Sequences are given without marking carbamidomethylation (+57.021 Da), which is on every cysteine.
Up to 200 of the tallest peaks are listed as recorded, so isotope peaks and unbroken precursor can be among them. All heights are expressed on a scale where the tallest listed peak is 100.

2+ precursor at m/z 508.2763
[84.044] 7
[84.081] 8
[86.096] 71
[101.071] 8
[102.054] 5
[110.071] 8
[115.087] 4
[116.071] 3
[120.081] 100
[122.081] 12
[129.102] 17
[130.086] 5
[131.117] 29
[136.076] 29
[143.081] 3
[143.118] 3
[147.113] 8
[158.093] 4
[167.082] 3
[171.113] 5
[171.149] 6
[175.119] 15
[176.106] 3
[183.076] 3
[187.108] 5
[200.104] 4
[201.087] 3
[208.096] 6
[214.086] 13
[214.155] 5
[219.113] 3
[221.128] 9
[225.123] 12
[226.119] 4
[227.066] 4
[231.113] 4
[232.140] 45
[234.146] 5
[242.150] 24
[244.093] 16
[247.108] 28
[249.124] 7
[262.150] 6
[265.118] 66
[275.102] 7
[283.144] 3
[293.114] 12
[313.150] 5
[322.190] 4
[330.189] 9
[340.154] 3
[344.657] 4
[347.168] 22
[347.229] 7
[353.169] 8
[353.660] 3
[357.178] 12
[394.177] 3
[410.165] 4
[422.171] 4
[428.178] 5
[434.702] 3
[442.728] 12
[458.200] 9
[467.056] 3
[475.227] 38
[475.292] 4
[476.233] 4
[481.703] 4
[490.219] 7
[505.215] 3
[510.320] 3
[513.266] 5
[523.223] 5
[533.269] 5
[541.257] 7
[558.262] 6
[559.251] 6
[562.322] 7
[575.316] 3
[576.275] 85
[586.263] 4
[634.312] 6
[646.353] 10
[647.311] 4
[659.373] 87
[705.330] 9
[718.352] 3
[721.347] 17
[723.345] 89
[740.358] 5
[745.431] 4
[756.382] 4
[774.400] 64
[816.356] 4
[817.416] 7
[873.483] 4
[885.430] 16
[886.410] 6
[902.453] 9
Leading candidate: LQDPSQLSK
Match probability: 0.99
Modified residues: none
Mass error: +3.4 ppm
Matched intensity: 32%
What each peak is: 84.04 is Q-17 immonium, 84.08 is K-17 immonium, 86.10 is L/I immonium, 101.07 is Q immonium, 129.10 is y1-18, 130.09 is y1-17, 147.11 is y1, 214.16 is a2, 225.12 is b2-17, 234.15 is y2, 242.15 is b2, 313.15 is int PSQ, 330.19 is y6^2+, 340.15 is b3-17, 347.23 is y3, 357.18 is b3, 428.18 is int QDPS, 442.73 is y8-18^2+, 475.29 is y4, 513.27 is a5, 541.26 is b5, 562.32 is y5, 659.37 is y6, 756.38 is y7-18, 774.40 is y7, 885.43 is y8-17, 902.45 is y8
Further peaks fit a co-eluting peptide: EYFTQDGR, 2+, precursor 508.23. Ions: 175.12 is y1, 232.14 is y2, 293.11 is b2, 347.17 is y3, 475.23 is y4, 576.28 is y5, 723.35 is y6, 886.41 is y7

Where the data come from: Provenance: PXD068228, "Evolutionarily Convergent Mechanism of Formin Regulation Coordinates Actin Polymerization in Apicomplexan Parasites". Sample organism: Toxoplasma gondii ME49. Sample details: strain: ME49; extract: in-gel tryptic digest. The proteins were cleaved with trypsin. Source instrument: Orbitrap Eclipse.